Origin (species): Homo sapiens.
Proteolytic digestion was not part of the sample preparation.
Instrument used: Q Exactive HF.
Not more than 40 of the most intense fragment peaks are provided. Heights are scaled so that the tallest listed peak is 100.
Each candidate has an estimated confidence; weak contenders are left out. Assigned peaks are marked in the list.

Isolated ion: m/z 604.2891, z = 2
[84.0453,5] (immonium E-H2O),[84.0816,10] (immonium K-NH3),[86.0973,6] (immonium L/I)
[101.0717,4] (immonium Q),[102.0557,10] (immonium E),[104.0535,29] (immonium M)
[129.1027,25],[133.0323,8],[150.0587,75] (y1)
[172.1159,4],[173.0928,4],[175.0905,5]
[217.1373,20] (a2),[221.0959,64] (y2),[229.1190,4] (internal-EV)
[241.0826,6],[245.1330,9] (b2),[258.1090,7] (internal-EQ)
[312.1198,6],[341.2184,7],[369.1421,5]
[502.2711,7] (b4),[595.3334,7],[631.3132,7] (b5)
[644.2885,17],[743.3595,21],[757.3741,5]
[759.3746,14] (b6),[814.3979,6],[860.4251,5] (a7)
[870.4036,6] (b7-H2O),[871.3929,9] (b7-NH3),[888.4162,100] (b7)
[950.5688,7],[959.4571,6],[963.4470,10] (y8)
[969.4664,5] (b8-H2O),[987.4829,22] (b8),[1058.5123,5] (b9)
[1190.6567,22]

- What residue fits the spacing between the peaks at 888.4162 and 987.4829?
  It works out to 99.0667, which fits valine (V) (residue mass 99.0684).

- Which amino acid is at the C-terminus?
  It is methionine (M).

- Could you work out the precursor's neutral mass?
  Applying (m/z − 1.00728) × 2 yields 1206.564 Da.

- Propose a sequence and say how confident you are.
  MLKEEQEVAM
Confidence: confident, 99%